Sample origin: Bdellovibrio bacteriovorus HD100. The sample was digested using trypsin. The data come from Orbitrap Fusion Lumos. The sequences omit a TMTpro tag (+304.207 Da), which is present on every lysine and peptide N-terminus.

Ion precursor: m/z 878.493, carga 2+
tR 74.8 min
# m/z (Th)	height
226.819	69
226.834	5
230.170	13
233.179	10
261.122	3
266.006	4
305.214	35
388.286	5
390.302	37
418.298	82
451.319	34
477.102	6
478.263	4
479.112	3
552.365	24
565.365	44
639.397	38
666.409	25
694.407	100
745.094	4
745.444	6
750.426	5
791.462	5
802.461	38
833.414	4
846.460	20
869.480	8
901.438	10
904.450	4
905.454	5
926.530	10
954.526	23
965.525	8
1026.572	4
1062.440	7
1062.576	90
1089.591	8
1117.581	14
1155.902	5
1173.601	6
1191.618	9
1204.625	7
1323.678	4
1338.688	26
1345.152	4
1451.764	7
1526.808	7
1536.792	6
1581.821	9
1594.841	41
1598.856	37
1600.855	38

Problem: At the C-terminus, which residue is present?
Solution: Lysine, written K.

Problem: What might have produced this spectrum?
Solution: IFEPYYSTK (99%)

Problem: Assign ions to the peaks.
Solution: 261.122 PY internal, 305.214 tag ion, 390.302 a1, 418.298 b1, 451.319 y1, 552.365 y2, 565.365 b2, 639.397 y3, 666.409 a3, 694.407 b3, 791.462 b4, 802.461 y4, 869.480 p-H2O^2+, 926.530 a5, 954.526 b5, 965.525 y5, 1062.576 y6, 1089.591 a6, 1117.581 b6, 1173.601 y7-H2O, 1191.618 y7, 1204.625 b7, 1338.688 y8

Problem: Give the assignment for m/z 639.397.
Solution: That peak, m/z 639.397, is y3: the last 3 residues (STK), charge 1+.

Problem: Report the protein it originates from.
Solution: histidine kinase (ntrY, Q6MIW0), residues 678 to 686.